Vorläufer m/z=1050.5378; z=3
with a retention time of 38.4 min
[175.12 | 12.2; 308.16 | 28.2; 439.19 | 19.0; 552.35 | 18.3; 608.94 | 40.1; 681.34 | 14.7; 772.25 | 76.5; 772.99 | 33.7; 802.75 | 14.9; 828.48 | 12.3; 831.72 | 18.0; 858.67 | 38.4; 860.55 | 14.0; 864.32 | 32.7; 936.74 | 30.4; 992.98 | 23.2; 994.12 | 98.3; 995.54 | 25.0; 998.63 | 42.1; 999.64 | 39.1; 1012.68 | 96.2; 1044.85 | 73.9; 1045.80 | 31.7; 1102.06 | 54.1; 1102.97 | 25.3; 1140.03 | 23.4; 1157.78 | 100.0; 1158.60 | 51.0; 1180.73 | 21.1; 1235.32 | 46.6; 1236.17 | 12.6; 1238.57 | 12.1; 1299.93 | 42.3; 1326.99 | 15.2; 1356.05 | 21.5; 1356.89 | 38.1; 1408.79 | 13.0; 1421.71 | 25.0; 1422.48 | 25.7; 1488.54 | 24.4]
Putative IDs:
1) VAHMIEWQGWGKAPTIQPQHSHEAVRR	0.90
Modified residues: none
Formula: C140H213N45O37S
Calculated monoisotopic mass: 3148.5890 Da
Matched intensity: 41%
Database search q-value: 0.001
Residues the ladder does not order: V1-A2, W7-Q8, G9-W10, G11-K12, P14-Q17, P18-R26
Ion assignments:
[175.12 | 12.2 y1; 308.16 | 28.2 b3; 439.19 | 19.0 b4; 552.35 | 18.3 b5; 608.94 | 40.1 y10++; 681.34 | 14.7 b6; 772.25 | 76.5 ?; 772.99 | 33.7 ?; 802.75 | 14.9 ?; 828.48 | 12.3 y14++; 831.72 | 18.0 ?; 858.67 | 38.4 ?; 860.55 | 14.0 ?; 864.32 | 32.7 y15++; 936.74 | 30.4 ?; 992.98 | 23.2 ?; 994.12 | 98.3 y25+++; 995.54 | 25.0 b8; 998.63 | 42.1 ?; 999.64 | 39.1 ?; 1012.68 | 96.2 ?; 1044.85 | 73.9 parent-H2O+++; 1045.80 | 31.7 ?; 1102.06 | 54.1 ?; 1102.97 | 25.3 ?; 1140.03 | 23.4 b20-NH3++ or b20-H2O++; 1157.78 | 100.0 ?; 1158.60 | 51.0 ?; 1180.73 | 21.1 ?; 1235.32 | 46.6 y21++; 1236.17 | 12.6 ?; 1238.57 | 12.1 b10; 1299.93 | 42.3 y22++; 1326.99 | 15.2 ?; 1356.05 | 21.5 y23++; 1356.89 | 38.1 ?; 1408.79 | 13.0 ?; 1421.71 | 25.0 y24++; 1422.48 | 25.7 ?; 1488.54 | 24.4 b26++]

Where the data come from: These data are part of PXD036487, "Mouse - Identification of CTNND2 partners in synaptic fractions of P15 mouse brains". In terms of species, the sample is from Mus musculus. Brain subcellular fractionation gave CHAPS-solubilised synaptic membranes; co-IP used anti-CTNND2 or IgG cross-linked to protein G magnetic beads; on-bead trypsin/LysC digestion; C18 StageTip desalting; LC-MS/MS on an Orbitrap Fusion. Sample details: strain: Swiss; material: brain synaptic membrane fraction; time: postnatal day 15. Proteins were cut into peptides with trypsin. Instrument: Orbitrap Fusion, HCD. Fragment masses are of low resolution, good to about 0.5 m/z.